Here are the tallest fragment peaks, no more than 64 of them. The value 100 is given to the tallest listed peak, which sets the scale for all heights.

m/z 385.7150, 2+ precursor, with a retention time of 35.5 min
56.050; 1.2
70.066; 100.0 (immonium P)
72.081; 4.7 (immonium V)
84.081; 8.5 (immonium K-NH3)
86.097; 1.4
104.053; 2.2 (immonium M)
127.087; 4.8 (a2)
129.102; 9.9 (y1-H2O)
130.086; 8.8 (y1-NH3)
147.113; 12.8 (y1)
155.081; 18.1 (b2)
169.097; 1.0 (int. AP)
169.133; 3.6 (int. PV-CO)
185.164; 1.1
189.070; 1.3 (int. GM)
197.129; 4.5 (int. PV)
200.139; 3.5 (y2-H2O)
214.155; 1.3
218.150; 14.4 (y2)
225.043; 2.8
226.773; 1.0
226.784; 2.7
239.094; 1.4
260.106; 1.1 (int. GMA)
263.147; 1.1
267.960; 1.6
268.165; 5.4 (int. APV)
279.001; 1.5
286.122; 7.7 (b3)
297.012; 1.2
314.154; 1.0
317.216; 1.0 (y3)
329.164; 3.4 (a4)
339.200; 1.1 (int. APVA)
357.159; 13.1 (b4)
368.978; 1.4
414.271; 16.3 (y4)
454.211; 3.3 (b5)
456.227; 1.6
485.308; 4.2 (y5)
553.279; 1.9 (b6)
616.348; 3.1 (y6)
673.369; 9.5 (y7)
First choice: PGMAPVAK
Probability: 99%
Alternatives: nothing close
Modifications: none
Chemical formula: C34H59N9O9S
Monoisotopic mass: 769.4156 Da
Neutral mass: 769.415 Da
Order taken from the database: none

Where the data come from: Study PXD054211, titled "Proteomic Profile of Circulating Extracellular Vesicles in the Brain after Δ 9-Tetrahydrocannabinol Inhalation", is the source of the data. Source species: Rattus norvegicus. Recorded for this sample: strain: Wistar; material: cerebrospinal fluid extracellular vesicles; extract: size-exclusion EV isolation, RIPA lysis, tryptic digest. The peptides come from proteins digested with trypsin. Instrument used: Q Exactive HF-X.